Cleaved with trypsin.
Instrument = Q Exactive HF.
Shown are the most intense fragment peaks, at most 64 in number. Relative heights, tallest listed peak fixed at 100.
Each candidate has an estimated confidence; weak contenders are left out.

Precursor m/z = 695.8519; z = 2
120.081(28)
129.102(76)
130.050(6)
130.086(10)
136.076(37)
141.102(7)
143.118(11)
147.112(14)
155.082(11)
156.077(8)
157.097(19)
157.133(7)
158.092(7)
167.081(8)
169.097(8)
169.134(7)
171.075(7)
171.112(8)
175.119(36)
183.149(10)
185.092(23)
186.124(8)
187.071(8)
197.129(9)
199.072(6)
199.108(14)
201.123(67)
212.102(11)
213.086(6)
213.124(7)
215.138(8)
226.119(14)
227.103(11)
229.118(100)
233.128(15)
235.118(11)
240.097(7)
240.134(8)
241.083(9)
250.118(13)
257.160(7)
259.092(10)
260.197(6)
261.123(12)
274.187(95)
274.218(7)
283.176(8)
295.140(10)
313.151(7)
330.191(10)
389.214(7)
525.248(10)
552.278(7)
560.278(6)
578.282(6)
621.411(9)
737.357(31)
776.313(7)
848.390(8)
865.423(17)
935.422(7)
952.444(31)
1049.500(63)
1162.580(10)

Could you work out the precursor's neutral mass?
A neutral mass of 1389.689 Da follows from (m/z − 1.00728) × 2.

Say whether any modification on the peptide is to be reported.
No modification to report.

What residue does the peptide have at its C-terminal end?
R, that is, arginine.

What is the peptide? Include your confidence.
VELPSQGQYDVR
Probability correct: 99%

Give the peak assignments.
136.076 is Imm-Y, 157.097 is int(PS-CO), 158.092 is y1-NH3, 167.081 is int(PS-H2O), 175.119 is y1, 185.092 is int(PS), 201.123 is a2, 229.118 is b2, 257.160 is y2-NH3, 274.187 is y2, 295.140 is int(PSQ-H2O), 313.151 is int(PSQ), 389.214 is y3, 525.248 is y9(2+), 552.278 is y4, 737.357 is y6, 848.390 is y7-NH3, 865.423 is y7, 935.422 is y8-NH3, 952.444 is y8, 1049.500 is y9, 1162.580 is y10